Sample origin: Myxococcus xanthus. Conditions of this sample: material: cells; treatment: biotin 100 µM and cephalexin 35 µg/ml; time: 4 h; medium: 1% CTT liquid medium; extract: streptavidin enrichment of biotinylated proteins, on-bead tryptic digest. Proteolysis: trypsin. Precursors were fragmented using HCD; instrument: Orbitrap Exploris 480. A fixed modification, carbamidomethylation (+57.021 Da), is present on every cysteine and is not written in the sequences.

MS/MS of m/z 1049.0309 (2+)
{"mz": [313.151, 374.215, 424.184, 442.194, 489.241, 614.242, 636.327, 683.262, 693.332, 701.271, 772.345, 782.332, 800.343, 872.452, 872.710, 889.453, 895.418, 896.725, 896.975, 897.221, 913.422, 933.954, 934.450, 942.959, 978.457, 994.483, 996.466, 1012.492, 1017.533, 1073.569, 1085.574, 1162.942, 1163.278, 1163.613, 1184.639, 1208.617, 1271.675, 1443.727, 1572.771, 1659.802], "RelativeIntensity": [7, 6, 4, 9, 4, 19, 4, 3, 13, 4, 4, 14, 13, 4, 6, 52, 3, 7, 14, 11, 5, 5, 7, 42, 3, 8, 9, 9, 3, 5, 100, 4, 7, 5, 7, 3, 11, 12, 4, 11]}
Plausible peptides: {"VLPQSEGDSVPVPVGFDAQR": "99%"}
Modifications: none
Calculated mass: 2096.0538 Da
Mass error: -3.1 ppm
Cleavages seen: 11 of 19
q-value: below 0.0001
From protein: DUF2760 domain-containing protein (HNV28_36125, A0A7Y4IQY6)
Position in protein: 66-85
Precursor neutral mass: 2096.047 Da
Fragment annotation: 313.151 is PQS internal, 374.215 is y3, 442.194 is PQSE internal, 489.241 is y4, 614.242 is PQSEGD internal, 693.332 is y6, 889.453 is y8, 895.418 is b9-H2O, 913.422 is b9, 933.954 is y18-H2O 2+, 934.450 is y18-NH3 2+, 942.959 is y18 2+, 994.483 is b10-H2O, 1012.492 is b10, 1085.574 is y10, 1184.639 is y11, 1208.617 is b12, 1271.675 is y12, 1443.727 is y14, 1572.771 is y15, 1659.802 is y16